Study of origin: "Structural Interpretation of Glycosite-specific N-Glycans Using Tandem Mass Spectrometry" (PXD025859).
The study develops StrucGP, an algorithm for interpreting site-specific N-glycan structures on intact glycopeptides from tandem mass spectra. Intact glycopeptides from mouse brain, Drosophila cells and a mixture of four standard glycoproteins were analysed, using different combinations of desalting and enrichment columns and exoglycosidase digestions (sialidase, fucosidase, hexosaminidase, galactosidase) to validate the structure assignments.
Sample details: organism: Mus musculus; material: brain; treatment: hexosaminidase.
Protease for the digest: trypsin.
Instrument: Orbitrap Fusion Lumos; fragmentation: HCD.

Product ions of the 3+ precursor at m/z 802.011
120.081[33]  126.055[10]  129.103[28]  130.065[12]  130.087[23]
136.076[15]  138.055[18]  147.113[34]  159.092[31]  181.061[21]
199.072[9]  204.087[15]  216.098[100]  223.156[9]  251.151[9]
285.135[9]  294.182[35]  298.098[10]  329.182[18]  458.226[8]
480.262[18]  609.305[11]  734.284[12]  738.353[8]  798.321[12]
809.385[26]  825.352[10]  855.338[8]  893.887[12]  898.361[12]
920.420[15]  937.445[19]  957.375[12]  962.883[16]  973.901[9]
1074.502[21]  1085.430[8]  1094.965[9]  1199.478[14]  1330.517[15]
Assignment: SQLEC(+57.02)HSDQNMHQAEEWFK
Confidence: 99%
PTMs: carbamidomethylation on C5 | Elemental formula: C101H146N30O35S2 | Theoretical neutral mass: 2403.0008 Da | Matched intensity: 81% | From protein: Neurofilament medium polypeptide (Nefm, P08553) | Position in protein: 273-291 | Neutral mass: 2403.011 Da | Order not fixed by the main ion series: S1-Q2, S7-D8
Fragment annotation:
ion	m/z
Imm-F	120.081
y1-H2O	129.103
y1-NH3	130.087
y1	147.113
Imm-W	159.092
b2-NH3	199.072
b2	216.098
y2	294.182
int(C(+57.02)H)	298.098
b3	329.182
b4	458.226
y3	480.262
y4	609.305
y5	738.353
b13++	798.321
y6	809.385
y13++	825.352
y14++	893.887
b15++	898.361
y7-NH3	920.420
y7	937.445
b8	957.375
b16++	962.883
y15++	973.901
y8	1074.502
b9	1085.430
y17++	1094.965
b10	1199.478
b11	1330.517